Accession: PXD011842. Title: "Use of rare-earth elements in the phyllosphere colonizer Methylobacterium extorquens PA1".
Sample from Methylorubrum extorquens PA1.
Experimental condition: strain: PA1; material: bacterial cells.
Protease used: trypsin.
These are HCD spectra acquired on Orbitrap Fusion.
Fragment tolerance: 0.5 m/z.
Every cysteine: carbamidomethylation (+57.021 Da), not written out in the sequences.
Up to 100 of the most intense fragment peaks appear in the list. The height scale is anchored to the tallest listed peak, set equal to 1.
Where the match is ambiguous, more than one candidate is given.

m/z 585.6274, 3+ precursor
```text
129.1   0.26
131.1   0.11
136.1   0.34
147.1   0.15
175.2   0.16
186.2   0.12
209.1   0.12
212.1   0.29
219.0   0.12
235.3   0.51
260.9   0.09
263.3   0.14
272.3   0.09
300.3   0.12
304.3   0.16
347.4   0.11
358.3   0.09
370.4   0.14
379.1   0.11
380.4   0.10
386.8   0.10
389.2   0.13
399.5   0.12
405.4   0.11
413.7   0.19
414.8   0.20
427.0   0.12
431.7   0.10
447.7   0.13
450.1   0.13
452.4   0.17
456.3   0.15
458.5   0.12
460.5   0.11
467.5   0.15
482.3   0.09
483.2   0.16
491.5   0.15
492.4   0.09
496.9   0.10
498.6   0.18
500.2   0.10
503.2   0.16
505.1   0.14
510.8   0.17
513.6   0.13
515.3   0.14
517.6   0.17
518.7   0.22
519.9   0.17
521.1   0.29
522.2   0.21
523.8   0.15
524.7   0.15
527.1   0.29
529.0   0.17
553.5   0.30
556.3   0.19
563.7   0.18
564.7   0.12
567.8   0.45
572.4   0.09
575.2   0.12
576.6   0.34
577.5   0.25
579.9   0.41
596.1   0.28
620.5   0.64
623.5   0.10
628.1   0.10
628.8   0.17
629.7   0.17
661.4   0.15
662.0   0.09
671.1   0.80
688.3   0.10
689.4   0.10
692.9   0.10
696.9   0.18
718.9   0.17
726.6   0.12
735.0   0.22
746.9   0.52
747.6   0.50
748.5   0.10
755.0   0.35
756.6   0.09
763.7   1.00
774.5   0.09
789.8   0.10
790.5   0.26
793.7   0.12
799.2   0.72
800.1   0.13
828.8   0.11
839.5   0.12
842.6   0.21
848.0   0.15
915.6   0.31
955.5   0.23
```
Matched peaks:
m/z 131.1: a2
m/z 175.2: y1
m/z 458.5: y8++
m/z 579.9: p-H2O+++
m/z 620.5: y11++
m/z 671.1: y12++
m/z 735.0: y13++
m/z 763.7: y14++
m/z 799.2: y15++
m/z 842.6: y16++
m/z 915.6: y8
Best match: ASAGQTPVKPEDEAQAR, 99%
Modified residues: none
Molecular formula: C72H119N23O28
Bonds covered: 8 of 16
Source protein: NADH-quinone oxidoreductase, E subunit (Mchl_1210, B7KQ62)
Protein positions: 267-283
Protein's organism: Methylorubrum extorquens
Measured neutral mass: 1753.860 Da